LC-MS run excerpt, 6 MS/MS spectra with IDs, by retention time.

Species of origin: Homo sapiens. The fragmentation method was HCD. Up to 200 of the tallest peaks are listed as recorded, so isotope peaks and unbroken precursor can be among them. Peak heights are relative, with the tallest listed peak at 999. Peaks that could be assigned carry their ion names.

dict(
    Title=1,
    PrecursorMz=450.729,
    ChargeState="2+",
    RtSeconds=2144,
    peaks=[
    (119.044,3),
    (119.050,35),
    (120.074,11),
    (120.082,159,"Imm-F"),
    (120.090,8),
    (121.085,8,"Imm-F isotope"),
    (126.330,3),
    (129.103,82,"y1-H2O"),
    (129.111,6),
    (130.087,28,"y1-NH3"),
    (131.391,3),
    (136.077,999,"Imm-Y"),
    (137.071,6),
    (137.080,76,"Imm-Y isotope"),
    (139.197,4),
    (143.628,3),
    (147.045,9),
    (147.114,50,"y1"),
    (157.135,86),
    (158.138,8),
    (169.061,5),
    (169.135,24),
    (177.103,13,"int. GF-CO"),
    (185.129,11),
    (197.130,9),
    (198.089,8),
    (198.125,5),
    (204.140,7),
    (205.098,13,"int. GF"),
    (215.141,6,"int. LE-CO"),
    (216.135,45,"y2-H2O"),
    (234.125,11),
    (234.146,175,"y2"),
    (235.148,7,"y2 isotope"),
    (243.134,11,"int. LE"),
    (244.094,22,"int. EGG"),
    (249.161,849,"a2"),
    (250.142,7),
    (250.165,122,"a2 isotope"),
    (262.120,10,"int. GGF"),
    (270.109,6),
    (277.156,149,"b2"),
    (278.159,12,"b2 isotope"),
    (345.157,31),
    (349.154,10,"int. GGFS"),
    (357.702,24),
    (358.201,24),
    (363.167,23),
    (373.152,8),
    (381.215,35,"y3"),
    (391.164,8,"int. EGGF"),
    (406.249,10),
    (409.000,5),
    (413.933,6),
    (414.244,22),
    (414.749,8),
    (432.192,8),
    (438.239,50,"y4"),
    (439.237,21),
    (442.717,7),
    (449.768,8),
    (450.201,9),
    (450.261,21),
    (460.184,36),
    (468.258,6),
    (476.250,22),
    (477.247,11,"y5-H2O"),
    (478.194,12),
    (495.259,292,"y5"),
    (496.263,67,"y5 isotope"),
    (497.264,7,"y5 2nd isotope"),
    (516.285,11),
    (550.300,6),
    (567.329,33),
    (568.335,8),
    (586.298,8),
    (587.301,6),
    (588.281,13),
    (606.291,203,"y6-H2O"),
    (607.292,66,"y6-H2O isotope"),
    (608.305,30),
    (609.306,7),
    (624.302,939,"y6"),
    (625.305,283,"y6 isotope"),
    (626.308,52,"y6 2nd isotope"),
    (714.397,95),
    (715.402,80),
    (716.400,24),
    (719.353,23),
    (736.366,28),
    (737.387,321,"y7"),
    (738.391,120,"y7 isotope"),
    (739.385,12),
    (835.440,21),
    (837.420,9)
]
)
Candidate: YLEGGFSK (confidence 0.99)
Matched intensity: 84% | Taxon: Homo sapiens | Precursor neutral mass: 899.443 Da

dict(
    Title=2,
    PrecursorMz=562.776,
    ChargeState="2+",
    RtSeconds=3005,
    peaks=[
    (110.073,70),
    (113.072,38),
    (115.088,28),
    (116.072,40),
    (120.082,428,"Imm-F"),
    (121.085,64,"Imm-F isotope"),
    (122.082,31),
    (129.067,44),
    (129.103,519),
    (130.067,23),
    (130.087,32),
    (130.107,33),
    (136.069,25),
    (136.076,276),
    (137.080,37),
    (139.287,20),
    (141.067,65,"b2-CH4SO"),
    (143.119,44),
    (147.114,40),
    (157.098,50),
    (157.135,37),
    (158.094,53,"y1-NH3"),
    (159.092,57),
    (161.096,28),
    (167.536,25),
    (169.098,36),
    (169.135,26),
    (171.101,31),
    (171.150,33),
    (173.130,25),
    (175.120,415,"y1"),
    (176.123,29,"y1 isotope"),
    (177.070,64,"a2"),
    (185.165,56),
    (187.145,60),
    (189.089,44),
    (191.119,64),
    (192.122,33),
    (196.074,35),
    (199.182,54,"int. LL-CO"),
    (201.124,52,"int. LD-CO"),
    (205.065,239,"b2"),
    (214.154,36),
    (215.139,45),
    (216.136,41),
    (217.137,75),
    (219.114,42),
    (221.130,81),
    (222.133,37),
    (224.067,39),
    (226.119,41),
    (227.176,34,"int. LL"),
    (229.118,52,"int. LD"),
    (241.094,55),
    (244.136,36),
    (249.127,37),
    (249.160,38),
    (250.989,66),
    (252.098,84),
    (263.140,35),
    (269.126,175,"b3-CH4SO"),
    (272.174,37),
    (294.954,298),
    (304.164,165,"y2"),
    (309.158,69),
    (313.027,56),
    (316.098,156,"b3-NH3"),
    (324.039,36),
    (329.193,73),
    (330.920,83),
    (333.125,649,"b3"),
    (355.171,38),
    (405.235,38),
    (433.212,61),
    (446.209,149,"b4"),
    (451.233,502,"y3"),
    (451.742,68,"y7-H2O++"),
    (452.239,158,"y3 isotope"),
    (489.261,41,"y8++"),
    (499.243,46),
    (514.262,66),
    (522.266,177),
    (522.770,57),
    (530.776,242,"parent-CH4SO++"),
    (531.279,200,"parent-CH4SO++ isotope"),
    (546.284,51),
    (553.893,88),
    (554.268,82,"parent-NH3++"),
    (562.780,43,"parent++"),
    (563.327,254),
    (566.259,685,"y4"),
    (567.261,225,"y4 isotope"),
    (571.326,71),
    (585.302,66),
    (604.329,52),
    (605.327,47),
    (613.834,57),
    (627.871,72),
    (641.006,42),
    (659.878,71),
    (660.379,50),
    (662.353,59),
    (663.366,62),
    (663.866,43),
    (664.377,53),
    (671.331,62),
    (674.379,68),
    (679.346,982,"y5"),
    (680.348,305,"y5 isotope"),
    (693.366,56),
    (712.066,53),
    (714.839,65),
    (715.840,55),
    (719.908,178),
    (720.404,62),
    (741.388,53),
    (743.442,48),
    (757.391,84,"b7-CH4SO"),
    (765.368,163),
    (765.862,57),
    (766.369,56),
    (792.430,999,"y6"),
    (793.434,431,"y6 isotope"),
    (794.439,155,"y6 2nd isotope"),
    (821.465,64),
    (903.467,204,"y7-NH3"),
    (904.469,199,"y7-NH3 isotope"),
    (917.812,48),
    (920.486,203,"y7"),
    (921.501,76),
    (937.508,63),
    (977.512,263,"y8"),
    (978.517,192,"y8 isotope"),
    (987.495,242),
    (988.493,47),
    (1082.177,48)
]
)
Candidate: M(+15.99)GQLLDFER (confidence 0.99)
Matched intensity: 58% | Precursor neutral mass: 1123.537 Da

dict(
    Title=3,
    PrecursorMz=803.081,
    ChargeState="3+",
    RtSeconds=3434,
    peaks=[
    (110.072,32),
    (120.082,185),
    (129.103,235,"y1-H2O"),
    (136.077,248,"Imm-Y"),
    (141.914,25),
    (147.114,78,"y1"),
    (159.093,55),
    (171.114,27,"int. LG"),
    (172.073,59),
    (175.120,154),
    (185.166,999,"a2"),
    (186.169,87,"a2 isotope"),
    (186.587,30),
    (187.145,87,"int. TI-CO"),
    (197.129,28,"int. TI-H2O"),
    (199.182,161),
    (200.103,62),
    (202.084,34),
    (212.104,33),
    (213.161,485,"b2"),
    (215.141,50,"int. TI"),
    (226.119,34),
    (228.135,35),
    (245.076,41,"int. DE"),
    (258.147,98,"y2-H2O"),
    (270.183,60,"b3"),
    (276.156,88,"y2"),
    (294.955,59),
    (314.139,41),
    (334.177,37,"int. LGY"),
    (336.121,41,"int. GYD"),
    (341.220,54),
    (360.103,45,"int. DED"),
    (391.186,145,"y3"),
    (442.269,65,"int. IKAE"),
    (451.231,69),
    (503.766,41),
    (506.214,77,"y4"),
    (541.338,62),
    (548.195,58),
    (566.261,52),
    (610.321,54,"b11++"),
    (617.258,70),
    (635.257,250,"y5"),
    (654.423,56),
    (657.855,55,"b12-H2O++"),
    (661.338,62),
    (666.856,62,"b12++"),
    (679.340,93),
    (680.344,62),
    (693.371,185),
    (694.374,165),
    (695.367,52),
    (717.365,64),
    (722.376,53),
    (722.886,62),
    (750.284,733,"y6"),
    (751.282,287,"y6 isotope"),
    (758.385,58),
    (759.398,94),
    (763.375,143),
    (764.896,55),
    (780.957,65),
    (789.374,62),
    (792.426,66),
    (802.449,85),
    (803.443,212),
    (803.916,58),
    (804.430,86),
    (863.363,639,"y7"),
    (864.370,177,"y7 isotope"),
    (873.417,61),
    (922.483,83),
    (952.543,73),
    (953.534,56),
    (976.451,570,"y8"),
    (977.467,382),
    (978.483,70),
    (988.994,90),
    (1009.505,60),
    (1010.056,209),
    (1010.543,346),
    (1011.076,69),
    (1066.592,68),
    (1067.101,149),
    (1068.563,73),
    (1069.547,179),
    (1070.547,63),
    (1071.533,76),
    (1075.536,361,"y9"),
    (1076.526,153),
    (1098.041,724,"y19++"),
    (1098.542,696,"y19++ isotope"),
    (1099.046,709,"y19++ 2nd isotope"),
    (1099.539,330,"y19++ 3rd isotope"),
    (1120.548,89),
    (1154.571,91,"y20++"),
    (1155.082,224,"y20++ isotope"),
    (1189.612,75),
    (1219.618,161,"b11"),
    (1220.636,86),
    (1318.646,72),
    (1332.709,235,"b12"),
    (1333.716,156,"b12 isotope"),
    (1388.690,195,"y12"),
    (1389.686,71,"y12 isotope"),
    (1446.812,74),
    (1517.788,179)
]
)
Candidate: VLGYDETIKAELVLIDEDDEK (confidence 0.99)
Matched intensity: 62% | Precursor neutral mass: 2406.221 Da

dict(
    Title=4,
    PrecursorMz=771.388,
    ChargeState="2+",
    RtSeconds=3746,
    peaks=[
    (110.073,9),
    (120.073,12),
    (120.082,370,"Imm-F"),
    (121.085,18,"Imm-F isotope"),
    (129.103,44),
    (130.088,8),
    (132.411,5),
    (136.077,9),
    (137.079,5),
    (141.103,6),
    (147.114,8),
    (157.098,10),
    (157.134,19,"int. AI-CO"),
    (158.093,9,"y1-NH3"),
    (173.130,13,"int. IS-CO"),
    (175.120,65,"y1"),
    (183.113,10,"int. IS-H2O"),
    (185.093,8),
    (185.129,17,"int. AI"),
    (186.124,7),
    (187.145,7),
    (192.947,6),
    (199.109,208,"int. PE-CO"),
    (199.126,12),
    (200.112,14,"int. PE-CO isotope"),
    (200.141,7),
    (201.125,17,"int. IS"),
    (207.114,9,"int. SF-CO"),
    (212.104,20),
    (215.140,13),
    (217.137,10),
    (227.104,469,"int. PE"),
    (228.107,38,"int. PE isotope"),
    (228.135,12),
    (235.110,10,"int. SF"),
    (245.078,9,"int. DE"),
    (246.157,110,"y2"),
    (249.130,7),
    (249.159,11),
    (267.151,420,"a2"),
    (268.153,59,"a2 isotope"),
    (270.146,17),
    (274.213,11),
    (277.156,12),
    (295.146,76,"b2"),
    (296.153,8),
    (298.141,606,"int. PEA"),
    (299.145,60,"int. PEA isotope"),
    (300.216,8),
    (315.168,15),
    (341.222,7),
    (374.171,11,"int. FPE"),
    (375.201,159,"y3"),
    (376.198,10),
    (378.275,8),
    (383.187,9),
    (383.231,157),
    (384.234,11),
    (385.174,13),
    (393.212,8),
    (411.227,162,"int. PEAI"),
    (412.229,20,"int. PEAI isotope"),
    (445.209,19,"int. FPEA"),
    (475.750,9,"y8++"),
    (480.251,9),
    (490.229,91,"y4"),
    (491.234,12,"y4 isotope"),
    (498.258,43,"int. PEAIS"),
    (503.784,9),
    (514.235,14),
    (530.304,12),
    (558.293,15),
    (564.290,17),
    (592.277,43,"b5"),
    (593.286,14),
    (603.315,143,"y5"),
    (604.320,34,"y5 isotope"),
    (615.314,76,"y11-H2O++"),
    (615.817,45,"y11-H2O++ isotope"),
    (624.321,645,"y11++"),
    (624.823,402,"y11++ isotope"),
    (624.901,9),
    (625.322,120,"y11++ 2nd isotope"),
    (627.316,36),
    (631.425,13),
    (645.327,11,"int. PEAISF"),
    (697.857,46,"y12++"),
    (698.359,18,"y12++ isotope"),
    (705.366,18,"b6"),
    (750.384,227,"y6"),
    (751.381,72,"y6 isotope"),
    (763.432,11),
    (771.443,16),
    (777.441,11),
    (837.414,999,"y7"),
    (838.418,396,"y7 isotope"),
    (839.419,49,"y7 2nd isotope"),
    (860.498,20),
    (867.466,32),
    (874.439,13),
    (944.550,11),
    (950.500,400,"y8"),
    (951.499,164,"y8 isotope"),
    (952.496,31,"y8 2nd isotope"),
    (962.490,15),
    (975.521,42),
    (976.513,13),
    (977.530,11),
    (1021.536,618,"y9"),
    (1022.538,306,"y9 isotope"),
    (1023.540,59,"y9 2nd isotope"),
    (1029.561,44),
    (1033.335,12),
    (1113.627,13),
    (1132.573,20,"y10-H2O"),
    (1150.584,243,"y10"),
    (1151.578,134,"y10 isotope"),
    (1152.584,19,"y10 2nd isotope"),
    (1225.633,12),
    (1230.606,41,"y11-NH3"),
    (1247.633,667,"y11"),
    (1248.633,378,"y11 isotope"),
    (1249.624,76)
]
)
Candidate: FFPEAISFIDEAR (confidence 0.99)
Matched intensity: 90% | Precursor neutral mass: 1540.761 Da

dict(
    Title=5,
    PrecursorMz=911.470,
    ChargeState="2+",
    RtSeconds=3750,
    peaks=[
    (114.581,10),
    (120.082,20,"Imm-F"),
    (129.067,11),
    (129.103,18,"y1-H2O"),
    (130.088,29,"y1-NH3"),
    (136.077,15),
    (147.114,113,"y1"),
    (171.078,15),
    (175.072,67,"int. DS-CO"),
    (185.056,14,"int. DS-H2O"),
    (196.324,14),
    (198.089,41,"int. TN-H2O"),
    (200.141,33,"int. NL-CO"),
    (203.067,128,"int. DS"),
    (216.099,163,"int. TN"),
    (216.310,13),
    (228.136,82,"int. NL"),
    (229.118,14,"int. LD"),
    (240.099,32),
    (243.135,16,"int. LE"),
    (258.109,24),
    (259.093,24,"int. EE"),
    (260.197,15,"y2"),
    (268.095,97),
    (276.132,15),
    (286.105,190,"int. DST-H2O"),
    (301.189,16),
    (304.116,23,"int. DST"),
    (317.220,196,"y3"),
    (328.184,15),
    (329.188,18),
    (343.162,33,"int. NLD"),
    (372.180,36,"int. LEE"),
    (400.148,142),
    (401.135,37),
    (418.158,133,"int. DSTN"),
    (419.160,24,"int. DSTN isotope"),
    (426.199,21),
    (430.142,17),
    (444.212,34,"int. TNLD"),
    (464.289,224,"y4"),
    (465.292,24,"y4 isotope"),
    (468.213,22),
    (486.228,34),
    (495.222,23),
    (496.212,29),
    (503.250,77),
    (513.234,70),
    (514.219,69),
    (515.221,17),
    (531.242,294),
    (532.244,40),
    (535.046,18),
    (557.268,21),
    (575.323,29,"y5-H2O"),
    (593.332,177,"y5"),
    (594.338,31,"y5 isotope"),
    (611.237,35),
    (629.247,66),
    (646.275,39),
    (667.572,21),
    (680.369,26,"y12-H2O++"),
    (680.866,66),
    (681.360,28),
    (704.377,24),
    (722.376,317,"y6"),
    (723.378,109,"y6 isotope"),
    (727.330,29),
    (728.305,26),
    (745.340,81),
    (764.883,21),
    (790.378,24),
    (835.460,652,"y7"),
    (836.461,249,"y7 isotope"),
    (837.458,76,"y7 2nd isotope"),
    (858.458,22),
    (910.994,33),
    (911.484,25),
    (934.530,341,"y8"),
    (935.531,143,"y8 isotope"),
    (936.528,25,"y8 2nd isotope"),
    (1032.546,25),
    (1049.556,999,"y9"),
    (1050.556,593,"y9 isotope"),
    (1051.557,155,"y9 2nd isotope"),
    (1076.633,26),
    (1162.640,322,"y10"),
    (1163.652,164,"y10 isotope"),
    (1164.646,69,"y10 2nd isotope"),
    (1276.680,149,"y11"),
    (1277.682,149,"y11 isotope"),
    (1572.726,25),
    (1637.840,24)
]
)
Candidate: (+43.01)-AKDSTNLDVLEEFGIK (confidence 0.85); alternatively AK(+43.01)DSTNLDVLEEFGIK (confidence 0.15)
Matched intensity: 78% | Taxon: Homo sapiens | Precursor neutral mass: 1820.925 Da

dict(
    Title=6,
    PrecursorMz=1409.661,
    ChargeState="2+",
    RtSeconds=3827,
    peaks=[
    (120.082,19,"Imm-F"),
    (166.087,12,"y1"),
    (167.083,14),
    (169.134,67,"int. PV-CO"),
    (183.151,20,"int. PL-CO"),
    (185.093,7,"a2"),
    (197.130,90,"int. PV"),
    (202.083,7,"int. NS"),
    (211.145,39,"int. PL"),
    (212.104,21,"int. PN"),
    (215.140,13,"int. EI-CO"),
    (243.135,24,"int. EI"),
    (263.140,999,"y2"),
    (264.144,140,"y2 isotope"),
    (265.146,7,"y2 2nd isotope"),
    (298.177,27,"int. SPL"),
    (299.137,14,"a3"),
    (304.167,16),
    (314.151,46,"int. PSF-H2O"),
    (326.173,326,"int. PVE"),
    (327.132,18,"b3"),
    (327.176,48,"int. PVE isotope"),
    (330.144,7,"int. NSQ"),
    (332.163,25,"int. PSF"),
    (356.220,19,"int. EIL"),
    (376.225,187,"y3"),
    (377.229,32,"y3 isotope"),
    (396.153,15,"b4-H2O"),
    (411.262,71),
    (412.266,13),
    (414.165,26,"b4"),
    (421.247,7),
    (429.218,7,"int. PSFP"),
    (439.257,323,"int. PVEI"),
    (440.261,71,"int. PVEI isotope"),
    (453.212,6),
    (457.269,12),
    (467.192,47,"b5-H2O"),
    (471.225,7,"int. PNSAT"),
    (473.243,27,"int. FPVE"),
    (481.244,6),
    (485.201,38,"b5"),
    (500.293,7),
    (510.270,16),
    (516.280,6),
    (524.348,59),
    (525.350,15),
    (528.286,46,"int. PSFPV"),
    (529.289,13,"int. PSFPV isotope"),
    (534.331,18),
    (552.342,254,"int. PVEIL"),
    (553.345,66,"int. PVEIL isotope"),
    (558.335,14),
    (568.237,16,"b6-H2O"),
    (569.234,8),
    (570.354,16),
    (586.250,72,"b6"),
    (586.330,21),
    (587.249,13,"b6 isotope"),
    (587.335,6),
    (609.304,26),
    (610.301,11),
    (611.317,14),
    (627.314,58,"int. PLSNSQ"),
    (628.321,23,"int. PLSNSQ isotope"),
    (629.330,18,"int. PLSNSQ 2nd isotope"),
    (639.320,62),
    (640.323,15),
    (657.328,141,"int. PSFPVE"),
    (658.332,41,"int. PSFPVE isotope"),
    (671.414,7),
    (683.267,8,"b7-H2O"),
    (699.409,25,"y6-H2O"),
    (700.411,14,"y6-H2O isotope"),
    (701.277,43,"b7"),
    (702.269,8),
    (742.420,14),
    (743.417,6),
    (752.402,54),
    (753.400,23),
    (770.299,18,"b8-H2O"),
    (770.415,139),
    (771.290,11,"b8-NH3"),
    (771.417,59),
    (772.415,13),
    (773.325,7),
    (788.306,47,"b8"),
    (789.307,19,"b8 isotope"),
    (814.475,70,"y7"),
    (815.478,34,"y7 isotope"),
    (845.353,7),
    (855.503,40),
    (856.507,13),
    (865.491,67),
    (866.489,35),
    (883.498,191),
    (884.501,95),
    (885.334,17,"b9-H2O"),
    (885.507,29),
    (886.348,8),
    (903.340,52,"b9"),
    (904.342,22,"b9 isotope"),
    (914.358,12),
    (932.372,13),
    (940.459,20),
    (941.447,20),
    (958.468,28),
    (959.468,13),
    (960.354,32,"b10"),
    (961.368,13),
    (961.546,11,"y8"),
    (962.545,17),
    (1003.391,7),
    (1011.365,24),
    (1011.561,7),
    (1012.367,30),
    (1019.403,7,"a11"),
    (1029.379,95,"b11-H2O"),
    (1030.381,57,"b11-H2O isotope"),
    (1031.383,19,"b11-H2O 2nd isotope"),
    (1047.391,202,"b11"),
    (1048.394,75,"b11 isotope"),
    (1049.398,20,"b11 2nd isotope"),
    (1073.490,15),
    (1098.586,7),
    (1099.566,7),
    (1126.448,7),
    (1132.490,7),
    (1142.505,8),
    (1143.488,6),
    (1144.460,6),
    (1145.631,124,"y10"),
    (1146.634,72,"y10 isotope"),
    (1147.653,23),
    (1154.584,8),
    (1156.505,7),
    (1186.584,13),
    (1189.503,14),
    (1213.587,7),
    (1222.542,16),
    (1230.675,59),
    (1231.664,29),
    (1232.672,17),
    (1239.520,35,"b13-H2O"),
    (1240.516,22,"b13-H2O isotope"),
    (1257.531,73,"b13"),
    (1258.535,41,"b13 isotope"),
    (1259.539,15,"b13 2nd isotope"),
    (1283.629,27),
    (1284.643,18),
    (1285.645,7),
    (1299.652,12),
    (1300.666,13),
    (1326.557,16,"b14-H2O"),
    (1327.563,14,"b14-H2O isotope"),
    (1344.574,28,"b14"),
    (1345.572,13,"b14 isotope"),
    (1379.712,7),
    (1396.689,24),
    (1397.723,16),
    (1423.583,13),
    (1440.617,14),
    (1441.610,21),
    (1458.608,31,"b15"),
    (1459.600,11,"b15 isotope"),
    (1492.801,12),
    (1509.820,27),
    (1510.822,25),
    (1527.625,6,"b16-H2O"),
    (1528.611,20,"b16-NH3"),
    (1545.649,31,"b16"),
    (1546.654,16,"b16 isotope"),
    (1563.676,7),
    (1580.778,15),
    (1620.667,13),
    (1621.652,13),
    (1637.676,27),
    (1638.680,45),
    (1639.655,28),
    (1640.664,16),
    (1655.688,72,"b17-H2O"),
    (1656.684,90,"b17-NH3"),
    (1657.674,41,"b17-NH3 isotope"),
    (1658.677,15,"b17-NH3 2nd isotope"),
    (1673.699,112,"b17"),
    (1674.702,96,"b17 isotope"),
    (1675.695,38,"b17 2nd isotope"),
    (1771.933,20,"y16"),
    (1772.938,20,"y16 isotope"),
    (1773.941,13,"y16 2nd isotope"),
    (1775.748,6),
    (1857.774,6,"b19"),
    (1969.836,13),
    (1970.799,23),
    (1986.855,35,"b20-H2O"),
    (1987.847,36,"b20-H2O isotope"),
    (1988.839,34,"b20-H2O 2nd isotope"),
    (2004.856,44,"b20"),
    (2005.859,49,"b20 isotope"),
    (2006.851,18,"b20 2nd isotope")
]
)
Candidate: DPNSATDSDGSPLSNSQPSFPVEILPF (confidence 0.99)
Matched intensity: 73% | Taxon: Homo sapiens | Precursor neutral mass: 2817.307 Da